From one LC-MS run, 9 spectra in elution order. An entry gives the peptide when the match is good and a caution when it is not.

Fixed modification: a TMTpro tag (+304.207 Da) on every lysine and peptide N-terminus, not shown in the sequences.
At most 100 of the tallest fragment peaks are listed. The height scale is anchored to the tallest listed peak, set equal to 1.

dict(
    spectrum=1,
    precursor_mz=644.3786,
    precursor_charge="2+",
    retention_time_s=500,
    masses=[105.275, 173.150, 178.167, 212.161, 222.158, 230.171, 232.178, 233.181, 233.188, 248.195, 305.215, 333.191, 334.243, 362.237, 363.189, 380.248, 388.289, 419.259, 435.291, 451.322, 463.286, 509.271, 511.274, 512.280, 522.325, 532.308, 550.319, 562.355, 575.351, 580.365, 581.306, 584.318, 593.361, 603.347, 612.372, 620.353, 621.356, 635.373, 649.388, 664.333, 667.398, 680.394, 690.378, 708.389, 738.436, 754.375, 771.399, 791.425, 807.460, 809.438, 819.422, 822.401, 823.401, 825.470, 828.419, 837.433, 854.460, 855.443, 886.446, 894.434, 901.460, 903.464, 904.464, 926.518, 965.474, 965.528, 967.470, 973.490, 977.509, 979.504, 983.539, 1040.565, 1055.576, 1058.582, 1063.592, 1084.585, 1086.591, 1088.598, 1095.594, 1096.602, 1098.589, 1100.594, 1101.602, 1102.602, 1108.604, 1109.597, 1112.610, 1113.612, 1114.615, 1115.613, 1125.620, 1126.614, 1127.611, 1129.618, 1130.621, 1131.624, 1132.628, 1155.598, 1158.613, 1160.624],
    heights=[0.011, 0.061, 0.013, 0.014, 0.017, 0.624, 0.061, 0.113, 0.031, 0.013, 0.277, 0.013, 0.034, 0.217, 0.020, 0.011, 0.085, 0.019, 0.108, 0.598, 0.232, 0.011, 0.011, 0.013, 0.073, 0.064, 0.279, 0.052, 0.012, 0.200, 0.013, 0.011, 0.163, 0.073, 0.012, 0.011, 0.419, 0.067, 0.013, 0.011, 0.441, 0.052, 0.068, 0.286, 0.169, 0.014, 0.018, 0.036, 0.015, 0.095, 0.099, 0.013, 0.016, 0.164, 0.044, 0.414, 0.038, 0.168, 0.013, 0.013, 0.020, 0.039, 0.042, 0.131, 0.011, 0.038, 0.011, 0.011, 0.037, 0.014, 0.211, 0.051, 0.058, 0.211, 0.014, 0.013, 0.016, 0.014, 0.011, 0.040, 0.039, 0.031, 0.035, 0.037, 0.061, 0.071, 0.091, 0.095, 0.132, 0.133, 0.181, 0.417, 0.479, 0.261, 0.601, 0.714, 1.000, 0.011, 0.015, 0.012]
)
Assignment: GTSASEK (prob. 99%)
Source protein: Cysteine sulfinic acid decarboxylase (Csad, Q9DBE0) | Location: 36-42 | Protein's organism: Mus musculus
Identified fragments:
y1: 451.32
y2: 580.37
y3: 667.40
y4: 738.44
y5: 825.47
y6: 926.52
b1: 362.24
b2: 463.29
b3: 550.32
b4: 621.36
b5: 708.39
b6: 837.43
y2-18: 562.36
y3-18: 649.39
y5-18: 807.46
b3-18: 532.31
b4-18: 603.35
b5-18: 690.38
b6-18: 819.42
a1: 334.24
a2: 435.29
a3: 522.33
a4: 593.36
a5: 680.39
a6: 809.44
precursor-18^2: 635.37
cleaved tag: 305.22

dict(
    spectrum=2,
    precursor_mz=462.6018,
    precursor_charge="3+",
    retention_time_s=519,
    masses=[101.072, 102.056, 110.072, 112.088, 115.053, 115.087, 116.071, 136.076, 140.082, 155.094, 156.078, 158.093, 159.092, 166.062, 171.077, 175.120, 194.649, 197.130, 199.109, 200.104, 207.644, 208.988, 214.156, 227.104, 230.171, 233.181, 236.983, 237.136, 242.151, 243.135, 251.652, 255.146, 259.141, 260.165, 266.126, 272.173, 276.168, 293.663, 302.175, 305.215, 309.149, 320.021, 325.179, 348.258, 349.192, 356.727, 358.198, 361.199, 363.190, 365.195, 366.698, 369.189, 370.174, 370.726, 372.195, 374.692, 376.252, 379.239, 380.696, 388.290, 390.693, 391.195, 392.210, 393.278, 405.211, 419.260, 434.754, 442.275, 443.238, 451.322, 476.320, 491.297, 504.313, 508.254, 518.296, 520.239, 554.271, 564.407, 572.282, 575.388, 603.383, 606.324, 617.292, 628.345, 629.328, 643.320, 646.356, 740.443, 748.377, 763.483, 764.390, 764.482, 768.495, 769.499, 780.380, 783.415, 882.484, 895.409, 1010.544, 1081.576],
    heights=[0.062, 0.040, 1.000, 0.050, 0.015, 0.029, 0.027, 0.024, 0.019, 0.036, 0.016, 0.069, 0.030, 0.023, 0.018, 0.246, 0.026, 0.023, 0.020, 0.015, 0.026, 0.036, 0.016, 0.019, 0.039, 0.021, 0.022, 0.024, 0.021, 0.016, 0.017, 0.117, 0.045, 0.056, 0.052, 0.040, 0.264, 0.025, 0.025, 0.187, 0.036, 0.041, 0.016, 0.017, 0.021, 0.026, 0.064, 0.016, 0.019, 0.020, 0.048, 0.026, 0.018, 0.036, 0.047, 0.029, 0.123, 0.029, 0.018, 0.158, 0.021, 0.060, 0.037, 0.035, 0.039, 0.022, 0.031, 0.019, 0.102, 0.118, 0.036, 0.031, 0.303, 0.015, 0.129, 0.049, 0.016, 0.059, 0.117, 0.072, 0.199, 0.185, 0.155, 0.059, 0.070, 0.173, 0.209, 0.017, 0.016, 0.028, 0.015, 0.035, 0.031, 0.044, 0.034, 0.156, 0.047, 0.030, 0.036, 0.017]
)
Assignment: AQVHQLETR (prob. 99%)
Source protein: Fibrinogen-like protein 1 (Fgl1, Q71KU9) | Location: 37-45 | Protein's organism: Mus musculus
Identified fragments:
y1: 175.12
y2: 276.17
y3: 405.21
y4: 518.30
y5: 646.36
y6: 783.42
y6^2: 392.21
y7: 882.48
y8: 1010.54
b1: 376.25
b2: 504.31
b3: 603.38
b4: 740.44
b4^2: 370.73
b5^2: 434.75
b6^2: 491.30
y1-17: 158.09
y2-17: 259.14
y5-18: 628.35
y5-17: 629.33
a1: 348.26
a2: 476.32
a3: 575.39
int. QL-28: 214.16
int. VH: 237.14
int. QL: 242.15
int. LE: 243.14
int. HQ: 266.13
int. QVH: 365.20
int. HQLE: 508.25
Imm-Q: 101.07
Imm-E: 102.06
Imm-H: 110.07
Imm-R-17: 112.09
cleaved tag: 305.22

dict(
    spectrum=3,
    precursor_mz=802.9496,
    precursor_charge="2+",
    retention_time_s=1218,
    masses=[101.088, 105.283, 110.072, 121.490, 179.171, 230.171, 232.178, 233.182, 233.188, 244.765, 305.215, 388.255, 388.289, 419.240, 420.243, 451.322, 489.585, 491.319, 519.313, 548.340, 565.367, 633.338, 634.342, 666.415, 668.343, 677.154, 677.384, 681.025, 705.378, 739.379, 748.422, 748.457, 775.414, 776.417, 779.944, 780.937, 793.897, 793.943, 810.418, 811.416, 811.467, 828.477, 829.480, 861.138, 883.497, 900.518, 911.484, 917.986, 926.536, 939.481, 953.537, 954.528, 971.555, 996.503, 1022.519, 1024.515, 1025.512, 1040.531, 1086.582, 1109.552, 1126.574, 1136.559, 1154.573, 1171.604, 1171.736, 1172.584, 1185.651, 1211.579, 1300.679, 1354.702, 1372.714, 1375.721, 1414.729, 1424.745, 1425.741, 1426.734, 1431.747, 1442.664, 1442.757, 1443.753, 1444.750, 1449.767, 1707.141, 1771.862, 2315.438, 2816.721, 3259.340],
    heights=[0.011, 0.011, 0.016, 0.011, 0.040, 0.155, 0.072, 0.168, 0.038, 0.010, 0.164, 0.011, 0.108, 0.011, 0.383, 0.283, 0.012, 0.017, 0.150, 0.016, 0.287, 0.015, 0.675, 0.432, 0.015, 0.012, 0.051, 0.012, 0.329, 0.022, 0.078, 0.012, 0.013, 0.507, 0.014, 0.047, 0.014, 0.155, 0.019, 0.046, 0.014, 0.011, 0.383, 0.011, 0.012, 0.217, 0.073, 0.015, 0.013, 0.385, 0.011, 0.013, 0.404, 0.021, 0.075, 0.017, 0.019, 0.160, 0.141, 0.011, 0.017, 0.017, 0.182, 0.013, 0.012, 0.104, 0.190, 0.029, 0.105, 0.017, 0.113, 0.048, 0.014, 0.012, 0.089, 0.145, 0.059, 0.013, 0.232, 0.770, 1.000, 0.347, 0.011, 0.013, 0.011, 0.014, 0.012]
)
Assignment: DVDAAYTNK (prob. 99%)
Source protein: Keratin, type II cytoskeletal 7 (Krt7, Q9DCV7) | Location: 194-202 | Protein's organism: Mus musculus
Identified fragments:
y1: 451.32
y2: 565.37
y3: 666.42
y4: 829.48
y5: 900.52
y6: 971.56
y7: 1086.58
y8: 1185.65
b1: 420.24
b2: 519.31
b3: 634.34
b4: 705.38
b5: 776.42
b6: 939.48
b7: 1040.53
b8: 1154.57
y2-17: 548.34
y4-18: 811.47
y5-17: 883.50
y6-18: 953.54
y6-17: 954.53
b7-18: 1022.52
b8-18: 1136.56
a2: 491.32
a4: 677.38
a5: 748.42
a6: 911.48
a8: 1126.57
precursor-18^2: 793.94
cleaved tag: 305.22

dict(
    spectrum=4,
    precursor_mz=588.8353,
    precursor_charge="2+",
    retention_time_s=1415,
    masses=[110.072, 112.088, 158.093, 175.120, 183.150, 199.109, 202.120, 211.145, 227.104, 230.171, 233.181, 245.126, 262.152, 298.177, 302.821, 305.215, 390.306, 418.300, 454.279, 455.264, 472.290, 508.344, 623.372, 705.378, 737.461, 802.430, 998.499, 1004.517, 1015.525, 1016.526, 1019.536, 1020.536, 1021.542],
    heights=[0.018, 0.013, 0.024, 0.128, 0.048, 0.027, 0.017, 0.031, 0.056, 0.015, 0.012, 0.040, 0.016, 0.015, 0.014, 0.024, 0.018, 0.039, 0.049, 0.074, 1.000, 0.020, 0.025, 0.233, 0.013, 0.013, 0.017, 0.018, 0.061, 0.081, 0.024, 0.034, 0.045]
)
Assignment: LGDDPLSR (prob. 99%)
Source protein: Eukaryotic translation initiation factor 3 subunit A (Eif3a, P23116) | Location: 878-885 | Protein's organism: Mus musculus
Identified fragments:
y1: 175.12
y2: 262.15
y4: 472.29
b1: 418.30
b4: 705.38
b5: 802.43
y1-17: 158.09
y2-17: 245.13
y4-18: 454.28
y4-17: 455.26
a1: 390.31
int. PL-28: 183.15
int. PL: 211.15
int. PLS: 298.18
Imm-R-17: 112.09
cleaved tag: 305.22

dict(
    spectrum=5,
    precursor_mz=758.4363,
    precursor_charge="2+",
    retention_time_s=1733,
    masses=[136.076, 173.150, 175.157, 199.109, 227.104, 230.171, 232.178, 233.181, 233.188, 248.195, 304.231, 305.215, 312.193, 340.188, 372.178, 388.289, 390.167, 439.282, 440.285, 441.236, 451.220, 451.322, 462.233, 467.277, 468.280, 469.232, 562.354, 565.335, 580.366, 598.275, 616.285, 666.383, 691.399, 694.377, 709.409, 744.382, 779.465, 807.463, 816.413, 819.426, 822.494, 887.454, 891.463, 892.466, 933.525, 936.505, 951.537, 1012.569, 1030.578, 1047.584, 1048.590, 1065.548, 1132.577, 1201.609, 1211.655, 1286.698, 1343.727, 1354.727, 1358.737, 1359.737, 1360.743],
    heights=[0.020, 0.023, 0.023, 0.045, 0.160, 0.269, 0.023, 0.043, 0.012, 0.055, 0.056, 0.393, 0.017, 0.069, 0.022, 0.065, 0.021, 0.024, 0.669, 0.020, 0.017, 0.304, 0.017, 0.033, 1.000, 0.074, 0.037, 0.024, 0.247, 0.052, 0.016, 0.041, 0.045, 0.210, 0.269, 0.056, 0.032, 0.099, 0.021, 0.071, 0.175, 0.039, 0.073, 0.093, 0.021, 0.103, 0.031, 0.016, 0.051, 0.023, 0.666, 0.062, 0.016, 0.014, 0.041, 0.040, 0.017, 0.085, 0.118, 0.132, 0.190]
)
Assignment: YPEIEEK (prob. 99%)
Source protein: Cytochrome P450 2E1 (Cyp2e1, Q05421) | Location: 318-324 | Protein's organism: Mus musculus
Identified fragments:
y1: 451.32
y2: 580.37
y3: 709.41
y4: 822.49
y5: 951.54
y6: 1048.59
b1: 468.28
b2: 565.34
b3: 694.38
b4: 807.46
b5: 936.51
b6: 1065.55
y2-18: 562.35
y3-18: 691.40
y5-18: 933.53
y6-18: 1030.58
a1: 440.29
a3: 666.38
a4: 779.47
int. PE-28: 199.11
int. PE: 227.10
int. PEI: 340.19
int. EIE: 372.18
int. PEIE: 469.23
int. PEIEE: 598.28
Imm-Y: 136.08
cleaved tag: 305.22

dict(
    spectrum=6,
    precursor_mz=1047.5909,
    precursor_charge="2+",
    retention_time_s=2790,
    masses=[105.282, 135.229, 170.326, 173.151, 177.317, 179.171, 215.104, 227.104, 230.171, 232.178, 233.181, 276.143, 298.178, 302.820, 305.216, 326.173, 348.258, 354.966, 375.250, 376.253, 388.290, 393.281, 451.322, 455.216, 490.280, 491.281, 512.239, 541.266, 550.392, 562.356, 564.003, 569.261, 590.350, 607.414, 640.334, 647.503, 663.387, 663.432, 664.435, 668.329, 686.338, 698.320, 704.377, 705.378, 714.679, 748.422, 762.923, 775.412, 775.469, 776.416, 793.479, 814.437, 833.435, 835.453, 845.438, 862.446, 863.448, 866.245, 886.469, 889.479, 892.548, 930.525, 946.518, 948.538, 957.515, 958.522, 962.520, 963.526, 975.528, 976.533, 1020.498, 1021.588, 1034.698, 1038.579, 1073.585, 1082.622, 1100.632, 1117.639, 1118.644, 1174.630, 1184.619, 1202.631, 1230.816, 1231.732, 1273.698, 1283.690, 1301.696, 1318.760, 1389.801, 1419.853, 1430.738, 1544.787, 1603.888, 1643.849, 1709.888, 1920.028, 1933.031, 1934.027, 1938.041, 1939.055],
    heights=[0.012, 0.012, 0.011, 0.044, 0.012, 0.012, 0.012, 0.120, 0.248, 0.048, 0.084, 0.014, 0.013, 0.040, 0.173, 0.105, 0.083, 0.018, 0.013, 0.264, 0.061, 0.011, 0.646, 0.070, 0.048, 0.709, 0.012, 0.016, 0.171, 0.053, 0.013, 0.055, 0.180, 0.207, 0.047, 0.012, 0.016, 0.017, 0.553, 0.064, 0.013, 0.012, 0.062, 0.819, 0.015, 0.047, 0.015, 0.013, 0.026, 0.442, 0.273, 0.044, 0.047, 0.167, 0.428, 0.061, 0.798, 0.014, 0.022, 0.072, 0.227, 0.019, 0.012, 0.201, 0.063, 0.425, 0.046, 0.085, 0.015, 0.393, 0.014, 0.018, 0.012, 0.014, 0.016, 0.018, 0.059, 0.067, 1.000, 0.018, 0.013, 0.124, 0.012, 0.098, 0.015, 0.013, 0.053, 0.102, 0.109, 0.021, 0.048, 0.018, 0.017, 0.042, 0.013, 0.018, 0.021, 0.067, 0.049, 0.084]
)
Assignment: ADVDASLPEVEGGVK (prob. 99%)
Source protein: AHNAK nucleoprotein (Ahnak, E9Q616) | Location: 1462-1476 | Protein's organism: Mus musculus
Identified fragments:
y1: 451.32
y2: 550.39
y3: 607.41
y4: 664.44
y5: 793.48
y6: 892.55
y7: 1021.59
y8: 1118.64
y9: 1231.73
y10: 1318.76
y11: 1389.80
y13: 1603.89
b1: 376.25
b2: 491.28
b3: 590.35
b4: 705.38
b5: 776.42
b6: 863.45
b7: 976.53
b8: 1073.59
b9: 1202.63
b10: 1301.70
b11: 1430.74
b13: 1544.79
b14: 1643.85
y5-18: 775.47
y8-18: 1100.63
b6-18: 845.44
b7-18: 958.52
b9-18: 1184.62
b10-18: 1283.69
a1: 348.26
a3: 562.36
a5: 748.42
a6: 835.45
a7: 948.54
a9: 1174.63
a10: 1273.70
precursor-18^2: 1038.58
int. DV: 215.10
int. PE: 227.10
int. SLP: 298.18
int. PEV: 326.17
int. PEVE: 455.22
int. PEVEG: 512.24
int. PEVEGG: 569.26
cleaved tag: 305.22

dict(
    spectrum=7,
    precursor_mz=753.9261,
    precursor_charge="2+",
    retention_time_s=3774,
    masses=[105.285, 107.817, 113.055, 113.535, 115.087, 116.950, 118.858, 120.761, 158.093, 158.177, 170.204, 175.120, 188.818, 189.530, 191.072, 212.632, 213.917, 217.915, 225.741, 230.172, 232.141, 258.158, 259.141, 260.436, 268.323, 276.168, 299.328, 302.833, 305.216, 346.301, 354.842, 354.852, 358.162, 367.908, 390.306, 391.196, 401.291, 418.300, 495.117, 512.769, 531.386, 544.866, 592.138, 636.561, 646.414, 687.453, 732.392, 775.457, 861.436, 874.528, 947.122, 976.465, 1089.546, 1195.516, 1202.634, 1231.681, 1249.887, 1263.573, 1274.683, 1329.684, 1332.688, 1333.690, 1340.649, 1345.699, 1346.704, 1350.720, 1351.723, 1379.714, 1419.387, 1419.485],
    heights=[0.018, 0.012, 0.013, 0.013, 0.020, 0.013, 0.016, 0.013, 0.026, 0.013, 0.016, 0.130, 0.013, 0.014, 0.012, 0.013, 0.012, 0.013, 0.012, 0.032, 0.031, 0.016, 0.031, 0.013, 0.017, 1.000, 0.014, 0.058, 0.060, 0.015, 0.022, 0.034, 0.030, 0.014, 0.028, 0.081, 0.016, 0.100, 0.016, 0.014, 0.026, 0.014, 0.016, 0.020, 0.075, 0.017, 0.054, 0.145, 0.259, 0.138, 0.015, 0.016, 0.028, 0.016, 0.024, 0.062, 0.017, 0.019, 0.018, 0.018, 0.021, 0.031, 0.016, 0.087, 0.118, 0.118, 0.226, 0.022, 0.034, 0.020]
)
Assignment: LIDEVIEDTR (prob. 99%)
Source protein: Myoferlin (Myof, Q69ZN7) | Location: 681-690 | Protein's organism: Mus musculus
Identified fragments:
y1: 175.12
y2: 276.17
y3: 391.20
y6: 732.39
y7: 861.44
y8: 976.47
y9: 1089.55
b1: 418.30
b2: 531.39
b3: 646.41
b4: 775.46
b5: 874.53
b8: 1231.68
y1-17: 158.09
y2-18: 258.16
y2-17: 259.14
a1: 390.31
int. IDE: 358.16
cleaved tag: 305.22

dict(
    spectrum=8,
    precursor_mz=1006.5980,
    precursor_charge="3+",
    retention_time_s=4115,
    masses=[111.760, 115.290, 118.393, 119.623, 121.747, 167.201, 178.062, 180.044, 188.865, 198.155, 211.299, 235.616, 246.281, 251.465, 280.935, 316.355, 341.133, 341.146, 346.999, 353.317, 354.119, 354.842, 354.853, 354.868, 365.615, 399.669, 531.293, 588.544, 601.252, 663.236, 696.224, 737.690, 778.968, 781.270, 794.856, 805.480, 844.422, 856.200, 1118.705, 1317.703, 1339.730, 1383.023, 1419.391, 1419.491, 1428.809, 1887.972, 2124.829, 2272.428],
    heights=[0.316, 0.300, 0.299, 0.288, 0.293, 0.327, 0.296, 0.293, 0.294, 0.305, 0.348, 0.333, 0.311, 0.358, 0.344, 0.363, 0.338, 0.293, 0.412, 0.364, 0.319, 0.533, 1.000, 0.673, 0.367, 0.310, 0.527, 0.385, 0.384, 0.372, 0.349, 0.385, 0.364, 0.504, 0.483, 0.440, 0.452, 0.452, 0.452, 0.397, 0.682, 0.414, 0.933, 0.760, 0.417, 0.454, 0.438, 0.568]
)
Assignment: SSLVNLLSQKPVSIVSPEPGTTR (prob. 60%)
Identified fragments:
y5: 531.29
y8: 844.42
y13: 1339.73
b5: 805.48

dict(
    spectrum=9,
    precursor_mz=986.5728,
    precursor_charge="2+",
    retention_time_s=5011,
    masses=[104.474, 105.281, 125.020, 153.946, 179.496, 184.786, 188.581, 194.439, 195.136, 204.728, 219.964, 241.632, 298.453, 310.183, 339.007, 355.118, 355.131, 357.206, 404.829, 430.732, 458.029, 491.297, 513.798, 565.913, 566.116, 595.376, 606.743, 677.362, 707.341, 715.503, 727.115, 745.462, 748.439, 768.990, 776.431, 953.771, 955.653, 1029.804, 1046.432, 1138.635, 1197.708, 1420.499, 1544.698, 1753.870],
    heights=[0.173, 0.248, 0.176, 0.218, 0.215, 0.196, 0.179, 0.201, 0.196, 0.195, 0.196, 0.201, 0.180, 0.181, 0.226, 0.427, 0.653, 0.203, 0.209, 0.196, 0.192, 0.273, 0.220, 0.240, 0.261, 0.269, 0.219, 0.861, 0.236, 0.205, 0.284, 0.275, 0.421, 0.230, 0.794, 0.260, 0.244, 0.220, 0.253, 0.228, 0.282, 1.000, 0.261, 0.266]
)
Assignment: WEGVPFILMSGK (prob. 90%)
Source protein: GDH/6PGL endoplasmic bifunctional protein (H6pd, Q8CFX1) | Location: 346-357 | Protein's organism: Mus musculus
Identified fragments:
y3: 595.38
b1: 491.30
b3: 677.36
b4: 776.43

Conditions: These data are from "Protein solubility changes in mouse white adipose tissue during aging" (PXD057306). The sample under study is from Mus musculus. The sample: run type: fraction series; material: white adipose tissue; fraction: basic pH reverse phase fraction 19. Proteolysis: trypsin. The instrument in this experiment was Q Exactive HF; ions were fragmented by HCD.